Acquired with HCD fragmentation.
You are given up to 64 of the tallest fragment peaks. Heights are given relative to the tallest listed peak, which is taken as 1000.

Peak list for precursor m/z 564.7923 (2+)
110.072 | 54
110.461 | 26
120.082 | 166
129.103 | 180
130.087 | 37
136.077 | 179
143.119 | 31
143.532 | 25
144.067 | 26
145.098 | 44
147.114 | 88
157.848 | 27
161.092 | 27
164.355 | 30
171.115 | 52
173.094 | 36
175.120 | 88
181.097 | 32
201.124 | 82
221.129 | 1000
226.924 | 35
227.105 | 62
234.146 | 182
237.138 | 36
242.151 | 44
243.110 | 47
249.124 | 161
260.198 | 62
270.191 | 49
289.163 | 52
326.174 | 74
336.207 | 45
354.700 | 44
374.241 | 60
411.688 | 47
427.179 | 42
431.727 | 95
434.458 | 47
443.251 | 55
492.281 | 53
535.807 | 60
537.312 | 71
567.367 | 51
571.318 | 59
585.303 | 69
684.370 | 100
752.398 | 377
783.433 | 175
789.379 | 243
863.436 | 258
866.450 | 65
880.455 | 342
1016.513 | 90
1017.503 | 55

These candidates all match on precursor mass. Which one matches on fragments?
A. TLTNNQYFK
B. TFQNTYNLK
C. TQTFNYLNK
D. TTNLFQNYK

B. Count of matched b and y ions: 2 for A, 6 for B, 4 for C and 1 for D.

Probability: 99%
Ions assigned: F immonium (120.08) | y(1)-H2O (129.10) | y(1)-NH3 (130.09) | Y immonium (136.08) | y(1) (147.11) | a(2) (221.13) | QN internal (243.11) | b(2) (249.12) | y(2) (260.20) | y(3) (374.24) | y(7)-H2O²⁺ (431.73) | y(6) (752.40) | y(7)-NH3 (863.44) | y(7) (880.46)